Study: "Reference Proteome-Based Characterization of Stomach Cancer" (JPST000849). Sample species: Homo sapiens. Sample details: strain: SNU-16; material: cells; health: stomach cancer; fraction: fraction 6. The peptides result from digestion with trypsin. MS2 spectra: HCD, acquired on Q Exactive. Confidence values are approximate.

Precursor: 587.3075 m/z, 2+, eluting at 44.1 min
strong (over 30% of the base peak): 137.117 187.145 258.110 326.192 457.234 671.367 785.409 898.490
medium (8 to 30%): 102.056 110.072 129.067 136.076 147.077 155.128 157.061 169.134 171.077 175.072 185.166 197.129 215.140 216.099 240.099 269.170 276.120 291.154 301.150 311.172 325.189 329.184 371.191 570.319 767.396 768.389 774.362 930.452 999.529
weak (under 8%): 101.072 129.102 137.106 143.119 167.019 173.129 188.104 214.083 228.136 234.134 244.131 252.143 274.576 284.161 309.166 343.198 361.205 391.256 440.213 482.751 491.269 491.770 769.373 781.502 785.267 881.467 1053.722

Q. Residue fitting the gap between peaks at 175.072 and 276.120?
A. The peaks are 101.048 apart, matching threonine (T) with residue mass 101.048.

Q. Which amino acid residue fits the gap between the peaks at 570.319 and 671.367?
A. The spacing comes out at 101.048. That corresponds to threonine (T), residue mass 101.048.

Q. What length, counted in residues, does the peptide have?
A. Residue count: 11.

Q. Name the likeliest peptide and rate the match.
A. SSTINTIMGNK[+8.0142] - 99%

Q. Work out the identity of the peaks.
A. 137.12 y1-H2O | 147.08 a2 | 155.13 y1 | 157.06 b2-H2O | 175.07 b2 | 187.15 internal-TI-CO | 188.10 internal-NT-CO | 197.13 internal-TI-H2O | 215.14 internal-TI | 216.10 internal-NT | 228.14 internal-IN | 252.14 y2-NH3 | 258.11 b3-H2O | 269.17 y2 | 276.12 b3 | 309.17 y3-NH3 | 311.17 internal-TIN-H2O | 326.19 y3 | 329.18 internal-TIN | 371.19 b4-H2O | 457.23 y4 | 491.27 y9-H2O 2+ | 570.32 y5 | 671.37 y6 | 767.40 y7-H2O | 768.39 y7-NH3 | 785.41 y7 | 881.47 y8-NH3 | 898.49 y8

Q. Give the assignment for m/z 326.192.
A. Ion: y3. m/z: 326.192. Corresponds to the last 3 residues (GNK), charge 1+.

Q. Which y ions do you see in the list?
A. y1, y2, y3, y4, y5, y6, y7 and y8.